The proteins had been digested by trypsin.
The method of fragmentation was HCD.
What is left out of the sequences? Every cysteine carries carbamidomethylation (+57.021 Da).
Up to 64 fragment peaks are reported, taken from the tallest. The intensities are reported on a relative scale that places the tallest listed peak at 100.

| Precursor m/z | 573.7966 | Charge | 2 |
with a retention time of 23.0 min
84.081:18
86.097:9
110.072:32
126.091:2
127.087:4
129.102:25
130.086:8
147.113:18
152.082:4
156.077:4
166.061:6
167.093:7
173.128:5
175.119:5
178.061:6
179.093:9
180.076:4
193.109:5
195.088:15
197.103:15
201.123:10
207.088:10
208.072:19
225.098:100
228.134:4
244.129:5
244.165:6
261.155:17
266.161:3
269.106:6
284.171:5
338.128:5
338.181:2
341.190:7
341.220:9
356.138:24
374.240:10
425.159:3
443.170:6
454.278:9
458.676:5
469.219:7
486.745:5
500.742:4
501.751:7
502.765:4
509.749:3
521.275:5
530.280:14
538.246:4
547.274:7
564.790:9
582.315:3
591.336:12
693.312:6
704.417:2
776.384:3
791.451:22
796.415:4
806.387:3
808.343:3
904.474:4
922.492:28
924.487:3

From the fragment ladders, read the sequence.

Precursor neutral mass is 1145.579 Da (m/z 573.7966, charge state 2+).

We read the y series from the C-terminus, starting from water plus a proton (19.018):
y1 147.113: +128.095 = K
y2 284.171: +137.058 = H
y3 341.190: +57.019 = G
y4 454.278: +113.088 = L/I
y5 591.336: +137.058 = H
y6 704.417: +113.081 = L/I
y7 791.451: +87.034 = S
y8 922.492: +131.041 = M
Step from the last y ion to MH+: 224.09 = possibly H + S

b series, read from the N-terminus, starting from a proton (1.007):
b2 225.098: +224.091 = possibly H + S
b3 356.138: +131.040 = M
b4 443.170: +87.032 = S
b6 693.312: +250.142 = possibly H + L/I

Together the steps give <224.091>MSLHLGHK, with each open stretch written as its mass. I and L are not distinguished.

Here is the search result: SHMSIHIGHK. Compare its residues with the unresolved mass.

224.091: SH, 224.091 by calculation
Its calculated mass is 1145.576 Da, and the precursor gives 1145.579.

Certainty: 0.99
Identified fragments: 84.081 [immonium K-NH3], 86.097 [immonium L/I], 110.072 [immonium H], 129.102 [y1-H2O+], 130.086 [y1-NH3+], 147.113 [y1+], 167.093 [int(GH-CO)], 173.128 [int(SI-CO)], 195.088 [int(GH)], 197.103 [a2+], 201.123 [int(SI)], 207.088 [b2-H2O+], 225.098 [b2+], 266.161 [y2-H2O+], 269.106 [int(HM)], 284.171 [y2+], 338.128 [b3-H2O+], 338.181 [int(SIH)], 341.190 [y3+], 356.138 [b3+], 425.159 [b4-H2O+], 443.170 [b4+], 454.278 [y4+], 469.219 [int(HMSI)], 500.742 [b9++], 521.275 [y9-H2O++], 530.280 [y9++], 538.246 [b5-H2O+], 564.790 [p-H2O++], 591.336 [y5+], 693.312 [b6+], 704.417 [y6+], 791.451 [y7+], 904.474 [y8-H2O+], 922.492 [y8+]